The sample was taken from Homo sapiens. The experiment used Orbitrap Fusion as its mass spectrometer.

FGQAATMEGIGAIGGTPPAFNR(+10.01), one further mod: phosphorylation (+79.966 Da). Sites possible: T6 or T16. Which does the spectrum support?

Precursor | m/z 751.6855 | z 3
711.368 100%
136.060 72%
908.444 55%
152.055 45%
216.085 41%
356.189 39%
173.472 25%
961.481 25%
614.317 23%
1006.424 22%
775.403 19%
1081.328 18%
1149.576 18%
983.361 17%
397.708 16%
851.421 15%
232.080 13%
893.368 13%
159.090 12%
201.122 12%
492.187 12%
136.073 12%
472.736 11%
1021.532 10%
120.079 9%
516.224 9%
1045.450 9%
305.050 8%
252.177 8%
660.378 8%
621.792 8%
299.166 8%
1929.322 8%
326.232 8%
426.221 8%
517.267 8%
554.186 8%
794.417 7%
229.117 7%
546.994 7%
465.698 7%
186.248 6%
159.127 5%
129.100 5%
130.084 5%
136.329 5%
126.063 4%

Ion evidence (b9+ at 893.368 and y9+ at 1006.424) fits T16, not T6. Result: site T16, FGQAATMEGIGAIGGT(+79.97)PPAFNR(+10.01).

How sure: 0.99
Marked peaks: 120.079 [imm F]; 299.166 [y2+]; 356.189 [y6++]; 397.708 [y7-H3PO4++]; 426.221 [y8-H3PO4++]; 517.267 [y4+]; 614.317 [y5+]; 711.368 [y6+]; 851.421 [y8-H3PO4+]; 893.368 [b9+]; 908.444 [y9-H3PO4+]; 1006.424 [y9+]; 1021.532 [y10-H3PO4+]; 1045.450 [b11-H2O+]; 1149.576 [y12-H3PO4+]